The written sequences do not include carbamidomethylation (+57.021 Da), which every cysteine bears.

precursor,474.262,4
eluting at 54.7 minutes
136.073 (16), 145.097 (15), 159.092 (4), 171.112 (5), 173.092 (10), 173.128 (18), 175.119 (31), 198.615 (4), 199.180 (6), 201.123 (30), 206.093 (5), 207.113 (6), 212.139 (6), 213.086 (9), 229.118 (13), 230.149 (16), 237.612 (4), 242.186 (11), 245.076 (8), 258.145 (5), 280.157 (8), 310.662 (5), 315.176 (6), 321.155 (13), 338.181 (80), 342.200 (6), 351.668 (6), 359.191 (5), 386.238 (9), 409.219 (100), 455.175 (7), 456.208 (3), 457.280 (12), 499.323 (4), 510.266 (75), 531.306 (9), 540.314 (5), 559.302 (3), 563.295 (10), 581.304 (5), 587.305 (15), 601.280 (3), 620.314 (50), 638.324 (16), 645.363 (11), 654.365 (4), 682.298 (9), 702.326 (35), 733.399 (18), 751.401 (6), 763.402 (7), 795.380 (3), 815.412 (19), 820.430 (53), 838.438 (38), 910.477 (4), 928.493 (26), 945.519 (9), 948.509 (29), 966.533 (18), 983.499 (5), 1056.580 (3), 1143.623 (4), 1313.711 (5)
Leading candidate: TKEDIDLLKSLGATAYR
Match confidence: almost certain, 99%
Lower-ranked matches: none in contention
PTMs: none
Molecular formula: C83H140N22O28
Backbone bonds with an ion: 15 of 16
Protein match: beta-glucosidase (SMACR_02293, A0A8S8ZHS7)
Location: 58-74
Observed mass: 1893.019 Da
Residues the ladder does not order: T1-K2
Fragment assignments:
Y immonium: 136.073
internal-AT-CO: 145.097
internal-LG: 171.112
internal-AT: 173.092
internal-SL-CO: 173.128
y1: 175.119
internal-SL: 201.123
b2-H2O: 212.139
internal-DI: 229.118
b2: 230.149
b4^2+: 237.612
internal-LK: 242.186
internal-ED: 245.076
internal-KE: 258.145
y6-H2O^2+: 310.662
y2-NH3: 321.155
y2: 338.181
internal-IDL: 342.200
b6^2+: 351.668
b3: 359.191
internal-KSLG: 386.238
y3: 409.219
b4-H2O: 456.208
y4: 510.266
y10-H2O^2+: 531.306
y10^2+: 540.314
y5-H2O: 563.295
y5: 581.304
b5: 587.305
y6-H2O: 620.314
y6: 638.324
y12-H2O^2+: 645.363
y12^2+: 654.365
b6: 702.326
y7-H2O: 733.399
y7: 751.401
b7: 815.412
y8-H2O: 820.430
y8: 838.438
b8-H2O: 910.477
b8: 928.493
y9: 966.533
b9: 1056.580
b10: 1143.623

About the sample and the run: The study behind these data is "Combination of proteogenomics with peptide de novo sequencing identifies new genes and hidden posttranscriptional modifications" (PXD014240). The sample material stems from Sordaria macrospora. Proteins were digested with trypsin.